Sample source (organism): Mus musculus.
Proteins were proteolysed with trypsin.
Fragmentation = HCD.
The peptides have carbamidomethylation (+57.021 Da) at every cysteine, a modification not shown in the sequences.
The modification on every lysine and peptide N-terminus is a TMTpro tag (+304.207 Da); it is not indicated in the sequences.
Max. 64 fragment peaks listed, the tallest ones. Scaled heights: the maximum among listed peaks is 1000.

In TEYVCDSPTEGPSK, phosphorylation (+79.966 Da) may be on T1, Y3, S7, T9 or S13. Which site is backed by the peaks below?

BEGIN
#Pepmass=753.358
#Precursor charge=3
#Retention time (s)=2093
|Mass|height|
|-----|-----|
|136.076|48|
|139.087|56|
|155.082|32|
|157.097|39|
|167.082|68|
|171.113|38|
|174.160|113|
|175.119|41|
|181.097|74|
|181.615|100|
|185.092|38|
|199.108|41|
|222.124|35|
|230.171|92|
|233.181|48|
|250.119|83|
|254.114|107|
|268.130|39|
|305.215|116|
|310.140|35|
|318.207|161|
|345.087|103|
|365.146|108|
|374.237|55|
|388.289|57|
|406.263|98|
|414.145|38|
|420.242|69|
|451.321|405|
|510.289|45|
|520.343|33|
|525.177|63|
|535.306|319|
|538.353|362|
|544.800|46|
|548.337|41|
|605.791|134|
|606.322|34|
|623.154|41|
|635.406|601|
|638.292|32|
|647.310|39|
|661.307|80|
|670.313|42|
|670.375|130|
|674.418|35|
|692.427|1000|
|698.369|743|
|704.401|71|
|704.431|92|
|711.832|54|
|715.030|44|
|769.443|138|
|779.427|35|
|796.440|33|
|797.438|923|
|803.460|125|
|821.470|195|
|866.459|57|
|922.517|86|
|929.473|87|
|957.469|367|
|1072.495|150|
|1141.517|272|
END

The site that agrees with y7++ at 510.289 and y6+ at 922.517 is S7 and not T9. With the modification on S7 there is a fit to b3+ at 698.369, b4+ at 797.438 and b5+ at 957.469; with it on Y3 there is not. b3+ at 698.369, b4+ at 797.438 and b5+ at 957.469 will fit S7 but will not fit T1. Result: site S7, TEYVCDS(ph)PTEGPSK.

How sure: very strong
Interpreted peaks:
ion	m/z
imm Y	136.076
int GP	155.082
int PS-CO	157.097
int PS-H2O	167.082
int PT-CO	171.113
int PT-H2O	181.097
int PS	185.092
int PT	199.108
tag ion	305.215
y3++	318.207
b1+	406.263
y1+	451.321
y7++	510.289
y2-H2O+	520.343
b2+	535.306
y2+	538.353
y8-H3PO4++	544.800
y3+	635.406
a3+	670.375
y4-H2O+	674.418
y4+	692.427
b3+	698.369
a4+	769.443
b4-H2O+	779.427
b4+	797.438
y5-H2O+	803.460
y5+	821.470
y6+	922.517
a5+	929.473
b5+	957.469
b6+	1072.495
b7-H3PO4+	1141.517